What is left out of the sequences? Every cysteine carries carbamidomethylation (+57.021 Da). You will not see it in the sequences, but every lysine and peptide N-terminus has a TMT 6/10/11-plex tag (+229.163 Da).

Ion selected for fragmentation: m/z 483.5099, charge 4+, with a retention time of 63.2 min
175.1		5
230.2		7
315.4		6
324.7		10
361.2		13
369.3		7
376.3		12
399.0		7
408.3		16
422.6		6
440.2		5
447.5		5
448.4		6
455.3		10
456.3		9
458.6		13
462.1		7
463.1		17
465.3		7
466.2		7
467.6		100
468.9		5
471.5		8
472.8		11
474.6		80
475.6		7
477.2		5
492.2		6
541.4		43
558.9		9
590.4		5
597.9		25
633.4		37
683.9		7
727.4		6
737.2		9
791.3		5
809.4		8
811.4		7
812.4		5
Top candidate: TM[+15.9949]STALHELRELER
Confidence: 99%
Theoretical neutral mass: 1930.0145 Da | Explained intensity: 32% | Protein match: SLIT-ROBO Rho GTPase-activating protein 3 (Srgap3, Q812A2) | Residues: 967-980 | Residues the ladder does not order: T1-M2, L9-E13
Annotated peaks:
y1: 175.1
y8+++: 361.2
y6++: 408.3
y7++: 472.8
y8++: 541.4
b8++: 558.9
y9++: 597.9
y10++: 633.4
y11++: 683.9
y12++: 727.4
b5: 737.2

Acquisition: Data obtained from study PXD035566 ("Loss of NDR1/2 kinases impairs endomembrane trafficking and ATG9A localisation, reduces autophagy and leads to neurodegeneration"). Taxon: Mus musculus. Conditions of this sample: strain: C57BL/6J background; material: hippocampus; time: postnatal day 20; extract: total proteome (phospho-enrichment flow-through), high-pH reversed-phase fraction; tmt mix: 5 control and 5 Ndr1/2 double knockout hippocampi; fraction: high-pH fraction 4. The digest was prepared with trypsin. Measured on Orbitrap Eclipse (CID). Fragment m/z values are accurate only to about 0.5.